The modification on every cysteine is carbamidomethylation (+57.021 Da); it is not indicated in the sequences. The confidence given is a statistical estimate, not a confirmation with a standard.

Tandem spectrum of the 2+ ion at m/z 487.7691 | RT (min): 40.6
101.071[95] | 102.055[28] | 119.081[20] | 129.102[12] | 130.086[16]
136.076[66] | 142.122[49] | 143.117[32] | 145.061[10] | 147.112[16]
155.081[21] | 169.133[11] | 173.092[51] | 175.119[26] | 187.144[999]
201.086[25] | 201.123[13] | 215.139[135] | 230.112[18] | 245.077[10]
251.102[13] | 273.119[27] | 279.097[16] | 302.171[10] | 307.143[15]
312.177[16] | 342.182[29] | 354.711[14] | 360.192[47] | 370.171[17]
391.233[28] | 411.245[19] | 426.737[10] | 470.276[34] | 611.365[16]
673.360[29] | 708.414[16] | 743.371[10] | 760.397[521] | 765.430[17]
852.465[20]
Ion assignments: 147.112 [y1 +K] | 391.233 [y3 +PF] | 673.360 [y6 +GQP] | 760.397 [y7 +S] | 215.139 [b2 +TI] | 302.171 [b3 +S] | 129.102 [y1-H2O] | 130.086 [y1-NH3] | 470.276 [y4-H2O] | 743.371 [y7-NH3] | 187.144 [a2] | 145.061 [internal SG] | 201.123 [internal IS] | 273.119 [internal SGQ] | 342.182 [internal PPF] | 370.171 [internal SGQP] | 101.071 [imm. Q]
ID: TISGQPPFK
How sure: very high
Chemical formula: C45H71N11O13
Monoisotopic mass: 973.5233 Da
Intensity explained: 78%
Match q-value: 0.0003
Precursor neutral mass: 973.524 Da
Likely co-fragmented peptide: AEYDESGPSIVHR (3+), giving 175.119 [y1] | 201.086 [b2] | 312.177 [y2] | 411.245 [y3] | 611.365 [y5] | 708.414 [y6] | 765.430 [y7] | 852.465 [y8]

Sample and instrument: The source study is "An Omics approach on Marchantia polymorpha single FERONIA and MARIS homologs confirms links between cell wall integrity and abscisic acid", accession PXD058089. The biological source of the sample is Marchantia polymorpha. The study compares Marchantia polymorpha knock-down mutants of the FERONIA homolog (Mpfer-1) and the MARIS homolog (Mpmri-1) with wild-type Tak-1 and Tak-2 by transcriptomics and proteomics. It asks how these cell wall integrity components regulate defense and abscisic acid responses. Experimental condition: run type: fraction series; material: thallus with rhizoids; pooled conditions: Tak-1, Tak-2, Mpfer-1, Mpmri-1; extract: strong cation exchange fractionation; fraction: SCX fraction 5. Enzyme: trypsin. Run on Q Exactive Plus, fragmented with HCD.